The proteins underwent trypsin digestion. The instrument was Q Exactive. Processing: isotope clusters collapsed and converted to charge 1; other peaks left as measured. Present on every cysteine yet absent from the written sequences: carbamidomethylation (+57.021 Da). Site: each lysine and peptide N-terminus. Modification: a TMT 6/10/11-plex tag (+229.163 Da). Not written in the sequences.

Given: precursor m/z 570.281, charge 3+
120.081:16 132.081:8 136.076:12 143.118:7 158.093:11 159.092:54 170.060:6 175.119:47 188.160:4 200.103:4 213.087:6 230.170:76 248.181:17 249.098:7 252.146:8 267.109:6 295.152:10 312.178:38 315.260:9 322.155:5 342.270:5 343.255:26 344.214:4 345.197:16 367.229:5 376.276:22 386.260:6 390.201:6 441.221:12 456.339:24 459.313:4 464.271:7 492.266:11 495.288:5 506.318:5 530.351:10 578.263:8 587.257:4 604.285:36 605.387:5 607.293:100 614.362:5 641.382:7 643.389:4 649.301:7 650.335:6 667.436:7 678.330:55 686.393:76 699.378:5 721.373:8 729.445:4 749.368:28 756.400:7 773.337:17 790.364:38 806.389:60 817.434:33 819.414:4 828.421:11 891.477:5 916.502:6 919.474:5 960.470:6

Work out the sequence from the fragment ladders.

At charge 3+, a precursor m/z of 570.281 gives a neutral mass of 1707.821 Da.

y-ion series, C-terminus onward, starting at 19.018 (water plus a proton):
y1 175.119: +156.101 = R
y2 312.178: +137.059 = H
y3 441.221: +129.043 = E
y4 604.285: +163.064 = Y
y5 790.364: +186.079 = W
y7 960.470: +170.106 = a gap that may be A + V, or G + L/I (this step gives no order)
Final y -> MH+: 748.36 = a stretch that the mass alone does not identify

Reading from the N-terminal end, the b series starts at a proton (1.007):
b1 345.197: +344.190 = D with the terminal +229.16
b2 492.266: +147.069 = F
b3 607.293: +115.027 = D
b4 678.330: +71.037 = A
b5 749.368: +71.038 = A
b6 806.389: +57.021 = G
b7 919.474: +113.085 = L/I

Calculated mass 1707.821 Da; matched peptide DFDAAGIWYEHR. Caveat: nothing in these steps tells L from I.

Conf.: 99%
Matched peaks: 175.119 [y1] | 312.178 [y2] | 441.221 [y3] | 604.285 [y4] | 790.364 [y5] | 960.470 [y7] | 345.197 [b1] | 492.266 [b2] | 607.293 [b3] | 678.330 [b4] | 749.368 [b5] | 806.389 [b6] | 919.474 [b7] | 158.093 [y1-NH3] | 295.152 [y2-NH3] | 587.257 [y4-NH3] | 773.337 [y5-NH3] | 464.271 [a2] | 650.335 [a4] | 721.373 [a5] | 891.477 [a7] | 200.103 [int AAG] | 249.098 [int EH-H2O] | 267.109 [int EH] | 120.081 [immonium F] | 136.076 [immonium Y] | 159.092 [immonium W] | 230.170 [cleaved tag]